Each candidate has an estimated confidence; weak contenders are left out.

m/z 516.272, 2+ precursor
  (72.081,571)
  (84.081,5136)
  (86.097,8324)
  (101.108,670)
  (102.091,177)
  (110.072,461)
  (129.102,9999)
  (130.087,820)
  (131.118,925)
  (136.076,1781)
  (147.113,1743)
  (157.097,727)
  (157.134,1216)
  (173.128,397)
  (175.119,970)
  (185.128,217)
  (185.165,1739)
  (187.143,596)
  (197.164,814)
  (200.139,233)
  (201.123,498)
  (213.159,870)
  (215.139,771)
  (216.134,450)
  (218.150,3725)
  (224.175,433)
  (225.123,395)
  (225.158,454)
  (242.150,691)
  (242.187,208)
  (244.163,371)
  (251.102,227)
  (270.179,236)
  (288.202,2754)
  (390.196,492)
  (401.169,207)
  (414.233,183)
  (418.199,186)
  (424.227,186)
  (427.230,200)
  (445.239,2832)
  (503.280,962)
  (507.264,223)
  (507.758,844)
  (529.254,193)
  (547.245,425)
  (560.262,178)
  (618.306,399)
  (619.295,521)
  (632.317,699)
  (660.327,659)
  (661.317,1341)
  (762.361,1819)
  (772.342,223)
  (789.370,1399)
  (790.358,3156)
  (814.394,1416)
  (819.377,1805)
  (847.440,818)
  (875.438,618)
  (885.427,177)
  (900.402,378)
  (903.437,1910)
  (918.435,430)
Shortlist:
- KLGDDLGDAK	99%
Modifications: none | Calculated monoisotopic mass: 1030.5295 Da | Matched intensity: 57% | Backbone bonds with an ion: 7 of 9 | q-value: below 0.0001 | Protein's organism: Nasonia vitripennis
Explained peaks:
  (72.081,571) unknown
  (84.081,5136) K-NH3 immonium
  (86.097,8324) L/I immonium
  (101.108,670) a1
  (102.091,177) unknown
  (110.072,461) unknown
  (129.102,9999) y1-H2O
  (130.087,820) y1-NH3
  (131.118,925) unknown
  (136.076,1781) unknown
  (147.113,1743) y1
  (157.097,727) unknown
  (157.134,1216) unknown
  (173.128,397) unknown
  (175.119,970) unknown
  (185.128,217) unknown
  (185.165,1739) unknown
  (187.143,596) unknown
  (197.164,814) unknown
  (200.139,233) y2-H2O
  (201.123,498) y2-NH3
  (213.159,870) unknown
  (215.139,771) unknown
  (216.134,450) unknown
  (218.150,3725) y2
  (224.175,433) b2-H2O
  (225.123,395) unknown
  (225.158,454) b2-NH3
  (242.150,691) unknown
  (242.187,208) b2
  (244.163,371) unknown
  (251.102,227) unknown
  (270.179,236) unknown
  (288.202,2754) unknown
  (390.196,492) y4
  (401.169,207) unknown
  (414.233,183) b4
  (418.199,186) unknown
  (424.227,186) unknown
  (427.230,200) unknown
  (445.239,2832) unknown
  (503.280,962) y5
  (507.264,223) precursor-H2O²⁺
  (507.758,844) precursor-NH3²⁺
  (529.254,193) b5
  (547.245,425) unknown
  (560.262,178) unknown
  (618.306,399) y6
  (619.295,521) unknown
  (632.317,699) unknown
  (660.327,659) unknown
  (661.317,1341) unknown
  (762.361,1819) unknown
  (772.342,223) y8-H2O
  (789.370,1399) unknown
  (790.358,3156) y8
  (814.394,1416) b8
  (819.377,1805) unknown
  (847.440,818) unknown
  (875.438,618) unknown
  (885.427,177) b9
  (900.402,378) unknown
  (903.437,1910) y9
  (918.435,430) unknown

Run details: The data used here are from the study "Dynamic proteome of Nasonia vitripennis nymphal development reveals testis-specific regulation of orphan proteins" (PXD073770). Species sampled: Nasonia vitripennis. Protease for the digest: trypsin. The instrument in this experiment was Q Exactive HF.